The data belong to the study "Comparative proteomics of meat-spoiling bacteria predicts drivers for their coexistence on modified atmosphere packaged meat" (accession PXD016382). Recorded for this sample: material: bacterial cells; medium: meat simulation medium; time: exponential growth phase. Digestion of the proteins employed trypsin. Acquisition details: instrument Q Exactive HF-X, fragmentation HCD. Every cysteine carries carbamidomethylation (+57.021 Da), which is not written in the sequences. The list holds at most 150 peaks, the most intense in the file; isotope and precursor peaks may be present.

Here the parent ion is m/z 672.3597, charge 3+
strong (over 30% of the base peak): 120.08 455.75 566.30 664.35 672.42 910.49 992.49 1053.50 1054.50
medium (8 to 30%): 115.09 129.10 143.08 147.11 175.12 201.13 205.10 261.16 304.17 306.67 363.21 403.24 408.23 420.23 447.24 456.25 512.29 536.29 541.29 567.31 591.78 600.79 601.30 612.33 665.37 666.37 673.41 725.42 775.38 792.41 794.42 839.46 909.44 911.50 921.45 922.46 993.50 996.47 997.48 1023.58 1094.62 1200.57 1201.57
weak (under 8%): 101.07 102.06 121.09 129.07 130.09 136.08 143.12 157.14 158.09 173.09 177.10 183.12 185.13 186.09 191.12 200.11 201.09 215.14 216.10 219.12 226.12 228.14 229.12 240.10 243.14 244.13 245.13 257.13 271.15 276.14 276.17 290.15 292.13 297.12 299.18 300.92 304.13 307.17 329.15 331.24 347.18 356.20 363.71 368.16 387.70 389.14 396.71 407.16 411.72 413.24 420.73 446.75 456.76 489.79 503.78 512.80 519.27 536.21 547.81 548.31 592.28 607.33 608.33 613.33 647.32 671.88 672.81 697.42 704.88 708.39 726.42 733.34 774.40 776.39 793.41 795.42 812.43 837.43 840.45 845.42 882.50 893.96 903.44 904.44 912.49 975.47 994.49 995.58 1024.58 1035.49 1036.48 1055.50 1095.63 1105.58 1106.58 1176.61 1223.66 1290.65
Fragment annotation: 147.11 is y1 +K, 261.16 is y2 +N, 408.23 is y3 +F, 536.29 is y4 +Q, 607.33 is y5 +A, 304.17 is y5^2+, 664.35 is y6 +G, 792.41 is y7 +Q, 396.71 is y7^2+, 921.45 is y8 +E, 992.49 is y9 +A, 1105.58 is y10 +L, 1176.61 is y11 +A, 1290.65 is y12 +N, 541.29 is b4, 271.15 is b4^2+, 612.33 is b5 +A, 306.67 is b5^2+, 725.42 is b6 +L, 363.21 is b6^2+, 839.46 is b7 +N, 420.23 is b7^2+, 910.49 is b8 +A, 455.75 is b8^2+, 1023.58 is b9 +L, 512.29 is b9^2+, 1094.62 is b10 +A, 547.81 is b10^2+, 1223.66 is b11 +E, 704.88 is b13^2+ +QG, 129.10 is y1-18, 130.09 is y1-17, 244.13 is y2-17, 519.27 is y4-17, 647.32 is y6-17, 775.38 is y7-17, 903.44 is y8-18, 975.47 is y9-17, 708.39 is b6-17, 411.72 is b7-17^2+, 446.75 is b8-18^2+, 447.24 is b8-17^2+, 503.78 is b9-17^2+, 697.42 is a6, 882.50 is a8, 995.58 is a9, 129.07 is int GA, 157.14 is int AL-28, 158.09 is int NA-28, 173.09 is int AE-28, 185.13 is int AL, 186.09 is int NA, 200.11 is int QA, 201.09 is int AE, 228.14 is int LN, 257.13 is int QQ, 276.14 is int QF, 299.18 is int ALN, 329.15 is int AEQ, 101.07 is imm. Q, 102.06 is imm. E, 120.08 is imm. F, 121.09 is imm. F isotope, 307.17 is b5^2+ isotope, 363.71 is b6^2+ isotope, 420.73 is b7^2+ isotope, 456.25 is b8^2+ isotope, 456.76 is b8^2+ 2nd isotope, 512.80 is b9^2+ isotope, 548.31 is b10^2+ isotope, 608.33 is y5 isotope, 613.33 is b5 isotope, 726.42 is b6 isotope, 776.39 is y7-17 isotope, 793.41 is y7 isotope, 904.44 is y8-18 isotope, 911.50 is b8 isotope, 912.49 is b8 2nd isotope, 922.46 is y8 isotope, 993.50 is y9 isotope, 994.49 is y9 2nd isotope, 1024.58 is b9 isotope, 1095.63 is b10 isotope, 1106.58 is y10 isotope
Top hit: RQQQALNALAEQGAQFNK
Match confidence: 99%
Elemental formula: C85H139N29O28 | Monoisotopic mass: 2014.0344 Da | Mass error: +11.3 ppm | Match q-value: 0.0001 | Protein: Regulatory protein MsrR (RAK27_04420, A0AAW9K3S3) | Organism: Carnobacterium maltaromaticum | Measured neutral mass: 2014.057 Da | Stretches of unproven order: R1-Q4
Likely also present: AAFGSDEVYVER, charge 2, m/z 671.83; its peaks: 143.08 is b2, 175.12 is y1, 290.15 is b3, 347.18 is b4, 403.24 is y3, 566.30 is y4, 794.42 is y6, 909.44 is y7, 996.47 is y8, 1053.50 is y9, 1200.57 is y10